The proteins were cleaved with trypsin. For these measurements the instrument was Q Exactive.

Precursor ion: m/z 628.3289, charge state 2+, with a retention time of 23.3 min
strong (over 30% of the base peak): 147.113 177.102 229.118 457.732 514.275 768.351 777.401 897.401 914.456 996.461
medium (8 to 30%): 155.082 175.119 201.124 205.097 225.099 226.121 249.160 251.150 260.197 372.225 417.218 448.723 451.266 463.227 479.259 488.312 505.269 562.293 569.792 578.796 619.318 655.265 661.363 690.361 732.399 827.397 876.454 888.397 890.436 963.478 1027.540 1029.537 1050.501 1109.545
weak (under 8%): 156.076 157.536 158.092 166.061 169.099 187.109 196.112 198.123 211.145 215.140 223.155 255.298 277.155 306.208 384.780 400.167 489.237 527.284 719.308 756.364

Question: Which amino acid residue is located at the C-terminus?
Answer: K (lysine).

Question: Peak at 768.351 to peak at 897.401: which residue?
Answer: The separation is 129.050, consistent with glutamate (E) at residue mass 129.043.

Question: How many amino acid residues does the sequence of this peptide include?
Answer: The peptide is 11 residues long.

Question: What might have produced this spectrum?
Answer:
1. VEIHSSDEVIK - 99%

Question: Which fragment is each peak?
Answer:
mz,ion
147.113,y1
260.197,y2
488.312,y4
690.361,y6
777.401,y7
914.456,y8
457.732,y8^2+
1027.540,y9
514.275,y9^2+
578.796,y10^2+
229.118,b2
479.259,b4
768.351,b7
897.401,b8
996.461,b9
1109.545,b10
448.723,y8-H2O^2+
505.269,y9-H2O^2+
569.792,y10-H2O^2+
201.124,a2
451.266,a4
619.318,precursor-H2O^2+
223.155,int IH-CO
225.099,int HS
251.150,int IH

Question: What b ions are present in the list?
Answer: b2, b4, b7, b8, b9 and b10.

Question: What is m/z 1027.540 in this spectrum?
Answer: At m/z 1027.540 the ion is y9, which denotes the last 9 residues (IHSSDEVIK), charge 1+.

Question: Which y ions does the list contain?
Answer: y1, y2, y4, y6, y7, y8, y9 and y10.